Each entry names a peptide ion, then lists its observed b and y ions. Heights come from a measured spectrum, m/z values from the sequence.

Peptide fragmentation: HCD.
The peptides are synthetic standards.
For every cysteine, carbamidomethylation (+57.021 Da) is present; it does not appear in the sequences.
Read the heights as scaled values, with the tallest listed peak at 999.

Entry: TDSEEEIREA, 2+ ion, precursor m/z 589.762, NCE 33
217.082 689 b2
219.098 20 y2
304.114 60 b3
373.688 10 y6++
375.199 410 y3
433.157 40 b4
488.283 440 y4
562.199 20 b5
617.325 500 y5
746.368 879 y6
875.411 380 y7
960.427 40 b8
962.443 999 y8
1077.469 70 y9

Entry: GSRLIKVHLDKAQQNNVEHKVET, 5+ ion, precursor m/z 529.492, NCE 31
120.066 906 y1
249.108 46 y2
301.162 46 b3
307.169 232 y5++
348.177 23 y3
371.690 70 y6++
373.893 23 b10+++
377.750 256 b7++
414.246 46 b4
416.591 46 b11+++
421.224 70 y7++
440.270 116 b12+++
446.280 534 b8++
476.271 302 y4
478.246 70 y8++
482.956 70 b13+++
502.822 163 b9++
525.642 46 b14+++
527.330 279 b5
535.267 70 y9++
560.335 209 b10++
563.657 279 b15+++
584.967 256 y15+++
601.671 999 b16+++
613.330 627 y5
624.383 93 b11++
630.654 209 y16+++
634.694 209 b17+++
655.425 372 b6
659.901 70 b12++
677.708 116 b18+++
706.375 70 y18+++
723.394 139 b19+++
723.931 46 b13++
742.373 302 y6
754.493 163 b7
1016.058 23 b18++

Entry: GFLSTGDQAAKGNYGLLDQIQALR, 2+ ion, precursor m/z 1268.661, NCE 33
175.119 472 y1
205.097 230 b2
288.203 143 y2
318.181 198 b3
359.240 263 y3
405.213 99 b4
487.299 329 y4
506.261 22 b5
563.282 22 b6
600.383 165 y5
678.309 55 b7
728.441 999 y6
734.347 22 b15++
794.944 77 y14++
806.368 33 b8
830.462 44 y15++
843.468 296 y7
865.981 22 y16++
877.405 88 b9
930.010 33 y17++
948.442 66 b10
956.552 252 y8
1066.558 22 y20++
1069.636 88 y9
1076.537 33 b11
1110.074 22 y21++
1126.658 395 y10
1133.559 55 b12
1166.616 22 y22++
1247.601 77 b13
1289.721 176 y11
1403.764 121 y12
1460.786 582 y13
1588.881 187 y14
1659.918 143 y15
1730.955 77 y16
1808.881 22 b18

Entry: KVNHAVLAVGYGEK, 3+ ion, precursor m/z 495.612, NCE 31
147.113 190 y1
240.140 270 b4++
275.658 500 b5++
276.155 190 y2
325.193 529 b6++
326.669 60 y6++
333.177 290 y3
342.214 40 b3
381.735 360 b7++
417.253 310 b8++
418.729 30 y8++
466.787 40 b9++
479.272 340 b4
495.298 210 b10++
550.310 400 b5
553.262 999 y5
572.311 60 y11++
605.341 10 b12++
629.333 40 y12++
649.378 370 b6
652.330 629 y6
669.862 20 b13++
678.867 50 y13++
723.367 709 y7
762.462 80 b7
833.499 160 b8
836.451 500 y8
935.520 110 y9
989.589 10 b10
1006.557 30 y10

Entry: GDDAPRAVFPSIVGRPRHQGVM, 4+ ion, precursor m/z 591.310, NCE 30
150.058 90 y1
173.056 120 b2
288.083 130 b3
342.159 30 b7++
359.120 30 b4
391.693 70 b8++
465.227 30 b9++
478.598 420 y13+++
519.275 40 y9++
527.621 40 y14+++
568.809 130 y10++
625.351 140 y11++
668.707 290 y18+++
668.867 370 y12++
683.311 60 b7
692.386 160 y19+++
705.372 60 b20+++
717.393 999 y13++
730.729 370 y20+++
738.394 100 b21+++
769.071 10 y21+++
782.379 260 b8
790.928 90 y14++
824.420 10 y7
929.448 160 b9

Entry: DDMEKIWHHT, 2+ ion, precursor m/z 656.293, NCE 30
120.066 30 y1
231.061 260 b2
257.124 999 y2
362.102 280 b3
394.183 310 y3
411.224 80 y6++
475.746 80 y7++
491.144 260 b4
528.234 30 b8++
541.266 350 y8++
580.263 340 y4
596.764 380 b9++
598.779 180 y9++
619.239 80 b5
693.347 320 y5
732.323 310 b6
821.442 260 y6
918.403 90 b7
950.484 140 y7
1055.462 559 b8
1081.525 30 y8

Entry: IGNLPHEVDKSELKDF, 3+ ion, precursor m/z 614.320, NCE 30
166.086 190 y1
171.113 200 b2
281.113 110 y2
285.156 659 b3
381.201 20 b7++
398.240 80 b4
409.208 170 y3
433.735 40 y7++
491.248 20 y8++
522.292 140 y4
540.782 20 y9++
552.296 20 b10++
605.304 40 y10++
632.352 10 b6
651.335 50 y5
660.333 50 b12++
673.833 200 y11++
716.875 20 b13++
722.359 999 y12++
738.367 90 y6
761.394 20 b7
778.901 90 y13++
780.923 40 b14++
835.923 150 y14++
838.436 30 b15++
860.462 20 b8
864.434 679 y15++
866.462 60 y7
975.489 30 b9
981.489 40 y8
1080.557 50 y9
1209.600 80 y10
1319.659 40 b12
1346.659 20 y11
1443.711 30 y12

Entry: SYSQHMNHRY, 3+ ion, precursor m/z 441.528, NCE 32
182.081 20 y1
238.124 10 y3++
251.103 120 b2
338.135 20 b3
338.182 150 y2
360.666 30 y5++
429.195 999 y6++
475.241 260 y3
493.225 40 y7++
536.741 849 y8++
571.251 20 b9++
589.284 689 y4
603.252 20 b5
618.272 160 y9++
720.325 969 y5
857.384 659 y6
985.442 30 y7

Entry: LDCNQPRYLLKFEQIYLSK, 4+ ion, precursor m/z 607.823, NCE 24
147.113 21 y1
229.118 213 b2
234.145 42 y2
389.149 21 b3
510.292 21 y4
600.014 170 y14+++
642.700 42 y15+++
680.714 149 y16+++
734.058 850 y17+++
751.435 21 y6
772.400 999 y18+++
880.477 21 y7
1027.546 42 y8

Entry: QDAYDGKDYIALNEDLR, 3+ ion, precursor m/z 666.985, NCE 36
175.119 260 y1
244.093 180 b2
288.203 999 y2
315.130 100 b3
380.203 10 y6++
403.230 100 y3
478.193 20 b4
532.273 100 y4
646.315 480 y5
675.357 10 y11++
759.400 420 y6
830.437 829 y7
893.364 20 b8
943.521 190 y8
1056.427 30 b9
1106.584 110 y9
1221.611 150 y10

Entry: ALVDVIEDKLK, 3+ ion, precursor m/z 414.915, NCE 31
147.113 280 y1
185.128 569 b2
252.163 20 y4++
260.197 120 y2
284.197 60 b3
373.226 180 y6++
388.292 220 y3
399.224 100 b4
422.761 210 y7++
480.274 310 y8++
498.292 70 b5
503.319 320 y4
529.808 310 y9++
586.350 40 y10++
632.361 989 y5
745.445 999 y6
844.514 410 y7
959.541 509 y8

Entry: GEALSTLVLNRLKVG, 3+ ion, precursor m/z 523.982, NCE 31
175.108 90 y2
187.071 989 b2
258.108 619 b3
303.203 80 y3
371.193 40 b4
400.261 40 y7++
416.287 20 y4
449.795 140 y8++
506.337 140 y9++
556.861 220 y10++
572.388 40 y5
600.377 999 y11++
656.919 380 y12++
686.431 180 y6
692.438 639 y13++
799.515 320 y7
898.583 290 y8
1011.667 90 y9
1112.715 40 y10
1199.747 50 y11